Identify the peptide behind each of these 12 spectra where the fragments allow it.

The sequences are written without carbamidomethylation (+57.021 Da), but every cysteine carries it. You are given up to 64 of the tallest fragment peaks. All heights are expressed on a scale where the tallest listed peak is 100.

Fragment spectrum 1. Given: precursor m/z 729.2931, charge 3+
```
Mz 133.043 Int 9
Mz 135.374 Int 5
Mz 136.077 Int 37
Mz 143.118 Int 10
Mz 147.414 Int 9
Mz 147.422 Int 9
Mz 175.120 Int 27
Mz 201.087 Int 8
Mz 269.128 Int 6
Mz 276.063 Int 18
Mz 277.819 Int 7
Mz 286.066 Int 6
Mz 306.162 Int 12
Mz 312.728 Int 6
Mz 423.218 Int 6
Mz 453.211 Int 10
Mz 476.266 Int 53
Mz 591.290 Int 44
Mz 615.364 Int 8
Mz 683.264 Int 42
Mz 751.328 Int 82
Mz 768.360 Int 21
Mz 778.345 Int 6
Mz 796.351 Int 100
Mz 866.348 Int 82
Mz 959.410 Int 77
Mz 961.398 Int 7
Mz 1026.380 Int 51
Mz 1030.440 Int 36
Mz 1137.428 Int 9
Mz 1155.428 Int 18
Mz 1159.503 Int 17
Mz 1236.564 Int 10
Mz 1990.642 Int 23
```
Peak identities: 175.120 = y1 +R, 306.162 = y2 +M, 476.266 = y4 +GI, 591.290 = y5 +N[Deamidated], 751.328 = y6 +C, 866.348 = y7 +D, 1026.380 = y8 +C, 1155.428 = y9 +E, 453.211 = b4, 683.264 = b6 +DD, 796.351 = b7 +L, 959.410 = b8 +Y, 1030.440 = b9 +A, 1159.503 = b10 +E, 1137.428 = y9-H2O, 778.345 = b7-H2O, 201.087 = int AE, 276.063 = int CD, 133.043 = imm. C(cam), 136.077 = imm. Y
Sequence: DLSHDDLYAECDCN[Deamidated]GIMR via the M+1 peak
P(correct): 0.90
Calculated mass: 2183.8558 Da
Protein match: Squamous cell carcinoma antigen recognized by T-cells 3 (LOC113502965, A0A7E5WJP9)
Taxon: Trichoplusia ni

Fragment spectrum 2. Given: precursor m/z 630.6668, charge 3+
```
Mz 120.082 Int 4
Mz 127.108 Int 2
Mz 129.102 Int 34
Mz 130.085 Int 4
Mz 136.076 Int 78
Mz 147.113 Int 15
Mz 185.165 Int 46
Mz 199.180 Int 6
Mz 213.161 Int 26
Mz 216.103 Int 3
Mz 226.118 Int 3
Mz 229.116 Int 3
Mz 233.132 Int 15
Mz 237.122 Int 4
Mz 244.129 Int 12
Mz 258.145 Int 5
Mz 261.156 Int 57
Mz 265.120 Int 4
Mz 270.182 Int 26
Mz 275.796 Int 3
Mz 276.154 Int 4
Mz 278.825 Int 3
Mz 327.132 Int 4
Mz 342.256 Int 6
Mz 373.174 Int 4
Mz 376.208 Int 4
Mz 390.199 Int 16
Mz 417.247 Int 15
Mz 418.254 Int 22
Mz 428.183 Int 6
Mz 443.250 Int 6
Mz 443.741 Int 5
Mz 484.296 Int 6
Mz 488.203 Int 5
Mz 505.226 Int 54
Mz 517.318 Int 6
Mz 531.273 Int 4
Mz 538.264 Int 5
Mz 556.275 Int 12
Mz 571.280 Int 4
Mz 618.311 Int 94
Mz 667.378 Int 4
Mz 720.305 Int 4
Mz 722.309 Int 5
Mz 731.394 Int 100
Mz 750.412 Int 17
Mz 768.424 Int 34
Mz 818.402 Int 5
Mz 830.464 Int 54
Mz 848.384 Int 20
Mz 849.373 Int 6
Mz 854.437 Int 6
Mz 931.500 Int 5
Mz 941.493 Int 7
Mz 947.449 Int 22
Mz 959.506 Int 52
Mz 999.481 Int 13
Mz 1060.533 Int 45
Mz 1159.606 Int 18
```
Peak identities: 147.113 = y1 +K, 276.154 = y2 +E, 390.199 = y3 +N, 505.226 = y4 +D, 618.311 = y5 +I, 731.394 = y6 +L, 830.464 = y7 +V, 959.506 = y8 +E, 213.161 = b2 +IV, 667.378 = b6, 768.424 = b7 +T, 1060.533 = b9 +YE, 1159.606 = b10 +V, 129.102 = y1-H2O, 130.085 = y1-NH3, 258.145 = y2-H2O, 373.174 = y3-NH3, 488.203 = y4-NH3, 941.493 = y8-H2O, 750.412 = b7-H2O, 185.165 = a2, 237.122 = int TY-CO, 265.120 = int TY, 327.132 = int PDN, 136.076 = imm. Y
Sequence: IVKPDNTYEVLIDNEK
P(correct): 0.99
Calculated mass: 1888.9782 Da
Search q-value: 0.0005

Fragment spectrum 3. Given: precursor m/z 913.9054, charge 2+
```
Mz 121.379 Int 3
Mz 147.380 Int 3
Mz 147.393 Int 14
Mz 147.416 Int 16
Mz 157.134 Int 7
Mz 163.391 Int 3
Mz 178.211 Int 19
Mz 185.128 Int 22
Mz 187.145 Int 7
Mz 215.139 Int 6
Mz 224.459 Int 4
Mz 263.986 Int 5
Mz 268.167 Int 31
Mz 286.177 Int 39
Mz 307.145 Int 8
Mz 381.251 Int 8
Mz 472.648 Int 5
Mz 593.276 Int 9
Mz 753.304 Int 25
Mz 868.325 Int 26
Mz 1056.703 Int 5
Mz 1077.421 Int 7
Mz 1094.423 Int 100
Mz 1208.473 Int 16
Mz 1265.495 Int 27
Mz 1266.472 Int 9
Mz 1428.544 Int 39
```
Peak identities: 307.145 = y2 +CK, 593.276 = y5 +TNA, 753.304 = y6 +C, 868.325 = y7 +N[Deamidated], 1094.423 = y9 +PE, 1208.473 = y10 +N, 1265.495 = y11 +G, 1428.544 = y12 +Y, 185.128 = b2 +AI, 286.177 = b3 +T, 268.167 = b3-H2O, 381.251 = b4-H2O, 157.134 = a2, 187.145 = int IT-CO, 215.139 = int IT
Sequence: AITIYGNPEN[Deamidated]CTNACK
P(correct): 0.98
Calculated mass: 1825.7975 Da
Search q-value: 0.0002

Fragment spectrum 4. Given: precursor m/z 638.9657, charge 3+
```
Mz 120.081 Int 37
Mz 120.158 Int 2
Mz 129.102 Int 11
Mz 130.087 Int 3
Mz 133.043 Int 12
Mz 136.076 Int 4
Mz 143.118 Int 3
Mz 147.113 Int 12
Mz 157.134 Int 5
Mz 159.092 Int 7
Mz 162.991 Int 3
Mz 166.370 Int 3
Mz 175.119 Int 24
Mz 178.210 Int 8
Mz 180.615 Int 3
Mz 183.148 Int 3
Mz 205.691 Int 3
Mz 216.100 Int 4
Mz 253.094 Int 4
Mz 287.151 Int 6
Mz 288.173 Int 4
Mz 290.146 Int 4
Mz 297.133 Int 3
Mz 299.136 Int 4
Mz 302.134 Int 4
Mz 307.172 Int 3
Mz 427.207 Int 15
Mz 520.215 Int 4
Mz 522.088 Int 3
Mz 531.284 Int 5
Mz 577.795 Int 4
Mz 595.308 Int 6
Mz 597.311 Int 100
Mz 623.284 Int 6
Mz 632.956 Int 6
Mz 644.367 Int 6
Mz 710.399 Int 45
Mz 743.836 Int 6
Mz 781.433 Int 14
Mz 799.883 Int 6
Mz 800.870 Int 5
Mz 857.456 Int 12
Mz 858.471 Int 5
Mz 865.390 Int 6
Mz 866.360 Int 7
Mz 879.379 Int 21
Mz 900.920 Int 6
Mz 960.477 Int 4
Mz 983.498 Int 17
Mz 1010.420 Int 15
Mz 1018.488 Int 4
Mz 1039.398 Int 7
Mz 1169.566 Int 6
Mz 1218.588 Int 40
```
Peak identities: 175.119 = y1 +R, 290.146 = y2 +D, 427.207 = y3 +H, 597.311 = y5 +GL, 710.399 = y6 +L, 857.456 = y7 +F, 799.883 = y13 2+, 743.836 = b12 2+, 297.133 = b2-H2O, 879.379 = b7-NH3, 1039.398 = b8-NH3, 287.151 = a2, 253.094 = int HD, 120.081 = imm. F, 133.043 = imm. C(cam), 159.092 = imm. W
Sequence: QWIHDTDCFLGLHDR via the M+2 peak
P(correct): 0.99
Calculated mass: 1911.8686 Da
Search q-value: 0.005
Protein match: Importin-7 isoform X1 (LOC113508374, A0A7E5X1V3)
Taxon: Trichoplusia ni

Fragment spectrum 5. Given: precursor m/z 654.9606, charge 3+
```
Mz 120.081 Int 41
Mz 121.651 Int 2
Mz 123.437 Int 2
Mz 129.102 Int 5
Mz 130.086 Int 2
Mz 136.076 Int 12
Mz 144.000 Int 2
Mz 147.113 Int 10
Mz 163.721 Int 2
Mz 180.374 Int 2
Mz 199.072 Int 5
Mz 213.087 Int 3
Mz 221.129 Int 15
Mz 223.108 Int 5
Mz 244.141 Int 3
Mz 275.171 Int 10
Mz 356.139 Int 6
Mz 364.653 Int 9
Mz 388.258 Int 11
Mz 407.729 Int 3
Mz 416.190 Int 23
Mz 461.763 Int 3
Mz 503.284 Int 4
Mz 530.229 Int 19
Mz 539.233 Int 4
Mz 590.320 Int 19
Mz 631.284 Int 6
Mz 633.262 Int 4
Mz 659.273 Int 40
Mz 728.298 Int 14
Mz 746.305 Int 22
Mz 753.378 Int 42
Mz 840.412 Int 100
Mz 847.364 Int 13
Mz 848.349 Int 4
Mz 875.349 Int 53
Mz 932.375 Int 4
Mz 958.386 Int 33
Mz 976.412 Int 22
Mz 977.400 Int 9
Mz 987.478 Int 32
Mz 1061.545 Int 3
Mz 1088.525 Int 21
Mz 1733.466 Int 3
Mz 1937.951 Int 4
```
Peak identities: 147.113 = y1 +K, 275.171 = y2 +Q, 388.258 = y3 +L, 503.284 = y4 +D, 590.320 = y5 +S, 753.378 = y6 +Y, 840.412 = y7 +S, 987.478 = y8 +F, 1088.525 = y9 +T, 244.141 = b2 +SR, 416.190 = b4 +GN[Deamidated], 530.229 = b5 +N, 659.273 = b6 +E, 746.305 = b7 +S, 875.349 = b8 +E, 129.102 = y1-H2O, 130.086 = y1-NH3, 728.298 = b7-H2O, 364.653 = b7-H2O 2+, 958.386 = b9-H2O, 631.284 = a6, 120.081 = imm. F, 136.076 = imm. Y
Sequence: SRGN[Deamidated]NESETFSYSDLQK
P(correct): 0.90
Other candidates: SRGNN[Deamidated]ESETFSYSDLQK (0.05)
Calculated mass: 1961.8603 Da
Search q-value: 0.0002
Protein match: Nuclear pore protein (LOC113493212, A0A7E5VEY7)
Taxon: Trichoplusia ni

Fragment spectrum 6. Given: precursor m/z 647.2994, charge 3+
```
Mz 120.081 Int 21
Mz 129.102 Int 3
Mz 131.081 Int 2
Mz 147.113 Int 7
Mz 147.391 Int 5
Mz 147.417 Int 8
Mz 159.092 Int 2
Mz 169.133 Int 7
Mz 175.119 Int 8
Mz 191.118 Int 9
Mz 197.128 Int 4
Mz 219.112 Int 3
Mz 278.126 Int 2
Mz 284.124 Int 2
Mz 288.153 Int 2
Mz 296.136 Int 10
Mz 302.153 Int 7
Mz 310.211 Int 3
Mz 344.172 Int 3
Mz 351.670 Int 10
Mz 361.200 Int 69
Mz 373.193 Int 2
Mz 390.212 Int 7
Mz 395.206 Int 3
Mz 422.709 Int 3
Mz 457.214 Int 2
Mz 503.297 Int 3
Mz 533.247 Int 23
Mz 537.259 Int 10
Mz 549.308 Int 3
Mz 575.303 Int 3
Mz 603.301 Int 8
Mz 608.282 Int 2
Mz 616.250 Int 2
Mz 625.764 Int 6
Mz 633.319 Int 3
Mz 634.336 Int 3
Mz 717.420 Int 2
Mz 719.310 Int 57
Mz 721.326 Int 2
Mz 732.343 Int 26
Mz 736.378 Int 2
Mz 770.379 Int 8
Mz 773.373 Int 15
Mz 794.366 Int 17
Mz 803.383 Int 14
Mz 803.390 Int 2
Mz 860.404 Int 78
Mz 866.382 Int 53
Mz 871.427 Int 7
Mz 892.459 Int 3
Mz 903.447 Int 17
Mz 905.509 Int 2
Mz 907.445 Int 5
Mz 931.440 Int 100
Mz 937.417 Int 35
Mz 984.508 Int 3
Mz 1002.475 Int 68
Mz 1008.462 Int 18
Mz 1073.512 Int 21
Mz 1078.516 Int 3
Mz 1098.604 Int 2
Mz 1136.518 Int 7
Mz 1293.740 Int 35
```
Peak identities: 175.119 = y1 +R, 361.200 = y2 +W, 533.247 = y4 +GD, 719.310 = y6 +AD, 866.382 = y7 +F, 937.417 = y8 +A, 1008.462 = y9 +A, 1136.518 = y11 +GA, 296.136 = b3 +SAH, 395.206 = b4 +V, 603.301 = b6 +AH, 302.153 = b6 2+, 732.343 = b7 +E, 803.383 = b8 +A, 860.404 = b9 +G, 931.440 = b10 +A, 1002.475 = b11 +A, 1073.512 = b12 +A, 537.259 = b12 2+, 344.172 = y2-NH3, 278.126 = b3-H2O, 457.214 = b10-H2O 2+, 131.081 = a2, 575.303 = a6, 903.447 = a10, 191.118 = int AF-CO, 219.112 = int AF, 120.081 = imm. F, 159.092 = imm. W
Sequence: SAHVAHEAGAAAFADGDWR via the M+1 peak
P(correct): 0.99
Calculated mass: 1937.8769 Da
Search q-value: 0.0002
Protein match: Cell division cycle protein 16 homolog (LOC113493433, A0A7E5VG12)
Taxon: Trichoplusia ni

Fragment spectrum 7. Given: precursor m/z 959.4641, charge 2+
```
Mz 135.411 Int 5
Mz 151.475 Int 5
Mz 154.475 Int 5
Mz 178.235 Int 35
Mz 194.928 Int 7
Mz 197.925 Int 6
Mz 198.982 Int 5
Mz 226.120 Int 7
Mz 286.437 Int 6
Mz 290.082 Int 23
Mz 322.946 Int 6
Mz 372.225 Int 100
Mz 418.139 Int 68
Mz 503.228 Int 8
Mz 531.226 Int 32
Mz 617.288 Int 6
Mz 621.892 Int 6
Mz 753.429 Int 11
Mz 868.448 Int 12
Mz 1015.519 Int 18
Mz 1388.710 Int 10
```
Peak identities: 372.225 = y4, 753.429 = y8, 868.448 = y9 +N[Deamidated], 1015.519 = y10 +F, 290.082 = b2 +CE, 418.139 = b3 +Q, 531.226 = b4 +I, 503.228 = a4, 226.120 = int PGA
Sequence: CEQIIQMFN[Deamidated]GNPIPGAK
P(correct): 0.85
Calculated mass: 1916.9125 Da

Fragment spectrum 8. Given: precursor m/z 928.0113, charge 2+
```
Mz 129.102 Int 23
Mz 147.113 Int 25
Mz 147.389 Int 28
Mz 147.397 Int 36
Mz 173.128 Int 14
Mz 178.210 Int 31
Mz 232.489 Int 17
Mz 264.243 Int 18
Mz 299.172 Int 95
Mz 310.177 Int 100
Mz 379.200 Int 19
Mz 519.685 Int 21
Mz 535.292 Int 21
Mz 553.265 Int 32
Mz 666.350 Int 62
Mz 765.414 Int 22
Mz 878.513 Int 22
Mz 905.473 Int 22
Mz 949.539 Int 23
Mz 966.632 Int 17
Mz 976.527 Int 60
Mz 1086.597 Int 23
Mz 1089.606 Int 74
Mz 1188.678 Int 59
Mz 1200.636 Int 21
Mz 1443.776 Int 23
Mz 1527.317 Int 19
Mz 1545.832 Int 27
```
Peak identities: 147.113 = y1 +K, 310.177 = y2 +Y, 553.265 = y4 +NE, 666.350 = y5 +I, 765.414 = y6 +V, 878.513 = y7 +L, 949.539 = y8 +A, 1086.597 = y9 +H, 1200.636 = y10 +N, 299.172 = b3 +LGQ, 905.473 = b8, 976.527 = b9 +A, 1089.606 = b10 +L, 1188.678 = b11 +V, 129.102 = y1-H2O, 535.292 = y9-NH3 2+
Sequence: LGQLELNHALVINEYK via the M+1 peak
P(correct): 0.99
Calculated mass: 1853.0047 Da
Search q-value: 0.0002
Protein match: Golgin subfamily A member 2 (LOC113501252, A0A7E5WBU3)
Taxon: Trichoplusia ni

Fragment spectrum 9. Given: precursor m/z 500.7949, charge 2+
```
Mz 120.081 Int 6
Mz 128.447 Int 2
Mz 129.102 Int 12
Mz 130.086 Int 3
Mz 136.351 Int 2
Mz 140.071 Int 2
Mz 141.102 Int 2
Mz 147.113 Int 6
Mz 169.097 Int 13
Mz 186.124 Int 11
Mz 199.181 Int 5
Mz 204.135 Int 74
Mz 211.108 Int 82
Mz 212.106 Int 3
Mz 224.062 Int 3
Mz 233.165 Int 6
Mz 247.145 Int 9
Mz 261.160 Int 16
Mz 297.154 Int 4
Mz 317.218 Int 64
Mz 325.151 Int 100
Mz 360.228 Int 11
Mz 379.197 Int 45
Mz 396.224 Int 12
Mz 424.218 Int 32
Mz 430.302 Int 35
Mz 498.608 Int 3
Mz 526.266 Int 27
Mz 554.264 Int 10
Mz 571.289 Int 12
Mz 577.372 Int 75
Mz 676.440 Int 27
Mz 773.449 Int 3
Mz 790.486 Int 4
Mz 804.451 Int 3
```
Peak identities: 147.113 = y1 +K, 204.135 = y2 +G, 317.218 = y3 +I, 430.302 = y4 +I, 577.372 = y5 +F, 676.440 = y6 +V, 790.486 = y7 +N, 211.108 = b2 +LN[Ammonia-loss], 325.151 = b3 +N, 424.218 = b4 +V, 571.289 = b5 +F, 129.102 = y1-H2O, 130.086 = y1-NH3, 186.124 = y2-H2O, 773.449 = y7-NH3, 554.264 = b5-NH3, 297.154 = a3, 396.224 = a4, 233.165 = int FI-CO, 247.145 = int VF, 261.160 = int FI, 360.228 = int VFI, 120.081 = imm. F
Sequence: LN[Ammonia-loss]NVFIIGK
P(correct): 0.70

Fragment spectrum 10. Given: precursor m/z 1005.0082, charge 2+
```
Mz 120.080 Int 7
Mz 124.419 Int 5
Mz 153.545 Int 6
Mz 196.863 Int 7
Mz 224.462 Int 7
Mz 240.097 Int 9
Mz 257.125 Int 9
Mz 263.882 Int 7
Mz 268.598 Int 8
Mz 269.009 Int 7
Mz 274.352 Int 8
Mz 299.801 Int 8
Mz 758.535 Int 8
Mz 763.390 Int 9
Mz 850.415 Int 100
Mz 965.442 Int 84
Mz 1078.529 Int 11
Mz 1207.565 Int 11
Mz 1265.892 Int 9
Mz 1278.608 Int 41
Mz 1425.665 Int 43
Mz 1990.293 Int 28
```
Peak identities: 763.390 = y7, 850.415 = y8 +S, 965.442 = y9 +N[Deamidated], 1078.529 = y10 +L, 1207.565 = y11 +E, 1278.608 = y12 +A, 1425.665 = y13 +F, 257.125 = int QQ, 120.080 = imm. F
Sequence: LLQQTFAELN[Deamidated]SAFAGQNR
P(correct): 0.90
Calculated mass: 2008.0014 Da
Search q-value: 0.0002

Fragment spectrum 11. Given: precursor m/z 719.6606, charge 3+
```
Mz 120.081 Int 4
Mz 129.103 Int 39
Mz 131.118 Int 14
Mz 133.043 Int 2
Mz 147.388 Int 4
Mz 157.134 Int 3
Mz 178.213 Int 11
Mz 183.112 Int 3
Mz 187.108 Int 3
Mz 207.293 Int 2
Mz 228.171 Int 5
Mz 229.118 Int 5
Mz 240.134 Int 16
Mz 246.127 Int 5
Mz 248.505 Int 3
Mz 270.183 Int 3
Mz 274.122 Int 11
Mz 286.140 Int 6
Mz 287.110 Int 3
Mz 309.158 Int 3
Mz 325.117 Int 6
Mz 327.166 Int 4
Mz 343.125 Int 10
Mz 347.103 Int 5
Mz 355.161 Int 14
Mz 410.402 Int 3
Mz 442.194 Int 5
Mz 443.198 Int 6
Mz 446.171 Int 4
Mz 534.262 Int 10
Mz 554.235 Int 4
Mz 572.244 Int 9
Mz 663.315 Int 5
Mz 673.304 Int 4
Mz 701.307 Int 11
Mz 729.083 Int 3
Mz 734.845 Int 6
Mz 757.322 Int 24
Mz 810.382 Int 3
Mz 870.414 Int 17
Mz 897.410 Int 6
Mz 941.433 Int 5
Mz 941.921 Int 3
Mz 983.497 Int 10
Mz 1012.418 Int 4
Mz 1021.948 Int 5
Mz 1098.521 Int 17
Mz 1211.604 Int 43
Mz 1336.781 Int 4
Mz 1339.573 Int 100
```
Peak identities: 534.262 = y5, 663.315 = y6 +E, 810.382 = y7 +F, 897.410 = y8 +S, 1012.418 = y9 +D, 1339.573 = y12 +PTE, 941.433 = y17 2+, 274.122 = b2 +LC, 673.304 = b12 2+, 246.127 = a2, 286.140 = int ADV, 347.103 = int CAD, 446.171 = int CADV, 120.081 = imm. F, 133.043 = imm. C(cam)
Sequence: LCADVEKPTEDSFENSASR via the M+2 peak
P(correct): 0.90
Calculated mass: 2153.9535 Da
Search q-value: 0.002

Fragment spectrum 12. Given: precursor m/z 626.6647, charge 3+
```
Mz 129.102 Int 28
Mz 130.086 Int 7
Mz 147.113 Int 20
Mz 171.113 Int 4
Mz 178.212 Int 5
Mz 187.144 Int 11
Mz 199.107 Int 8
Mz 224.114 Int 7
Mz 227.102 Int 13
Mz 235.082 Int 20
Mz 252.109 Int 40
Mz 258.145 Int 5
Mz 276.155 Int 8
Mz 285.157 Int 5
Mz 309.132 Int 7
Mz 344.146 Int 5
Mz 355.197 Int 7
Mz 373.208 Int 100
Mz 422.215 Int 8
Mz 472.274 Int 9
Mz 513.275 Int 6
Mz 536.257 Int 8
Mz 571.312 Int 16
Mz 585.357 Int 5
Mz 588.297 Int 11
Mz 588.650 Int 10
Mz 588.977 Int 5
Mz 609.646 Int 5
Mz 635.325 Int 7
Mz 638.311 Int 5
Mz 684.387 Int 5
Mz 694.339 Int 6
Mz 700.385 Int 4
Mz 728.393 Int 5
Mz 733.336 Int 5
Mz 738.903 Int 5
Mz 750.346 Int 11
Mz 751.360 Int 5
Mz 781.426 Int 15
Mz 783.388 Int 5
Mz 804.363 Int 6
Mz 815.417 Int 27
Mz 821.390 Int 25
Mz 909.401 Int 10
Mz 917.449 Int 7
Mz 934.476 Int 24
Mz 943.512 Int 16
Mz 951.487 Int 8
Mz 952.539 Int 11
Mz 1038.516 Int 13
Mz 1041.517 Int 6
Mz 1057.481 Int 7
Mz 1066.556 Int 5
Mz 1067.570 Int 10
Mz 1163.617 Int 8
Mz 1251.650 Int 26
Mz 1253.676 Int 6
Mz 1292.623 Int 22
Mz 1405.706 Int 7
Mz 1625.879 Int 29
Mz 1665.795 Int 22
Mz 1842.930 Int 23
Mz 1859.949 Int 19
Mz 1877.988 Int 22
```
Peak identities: 147.113 = y1 +K, 276.155 = y2 +E, 373.208 = y3 +P, 472.274 = y4 +V, 585.357 = y5 +I, 700.385 = y6 +D, 815.417 = y7 +D, 943.512 = y8 +K, 728.393 = y13 2+, 1625.879 = y15 +GI, 252.109 = b2 +NH, 309.132 = b3 +G, 422.215 = b4 +I, 536.257 = b5 +N, 635.325 = b6 +V, 750.346 = b7 +D, 821.390 = b8 +A, 934.476 = b9 +L, 1292.623 = b12 +KDD, 1405.706 = b13 +I, 129.102 = y1-H2O, 130.086 = y1-NH3, 258.145 = y2-H2O, 355.197 = y3-H2O, 235.082 = b2-NH3, 804.363 = b8-NH3, 917.449 = b9-NH3, 224.114 = a2, 171.113 = int GI, 199.107 = int PE-CO, 227.102 = int PE, 285.157 = int GIN, 344.146 = int DDI
Sequence: NHGINVDALKDDIVPEK via the M+1 peak
P(correct): 0.99
Calculated mass: 1875.9690 Da
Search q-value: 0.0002
Protein match: Zinc finger CCCH domain-containing protein 14 (LOC113495671, A0A7E5VPS4)
Taxon: Trichoplusia ni

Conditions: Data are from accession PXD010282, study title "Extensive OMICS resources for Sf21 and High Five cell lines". Species in the dataset: Spodoptera frugiperda and Trichoplusia ni. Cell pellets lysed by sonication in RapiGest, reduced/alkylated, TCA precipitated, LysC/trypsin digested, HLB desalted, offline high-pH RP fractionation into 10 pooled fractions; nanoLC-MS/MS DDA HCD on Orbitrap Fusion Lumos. The peptides result from digestion with trypsin. Fragment peaks have been charge-reduced to 1+ wherever their charge could be determined.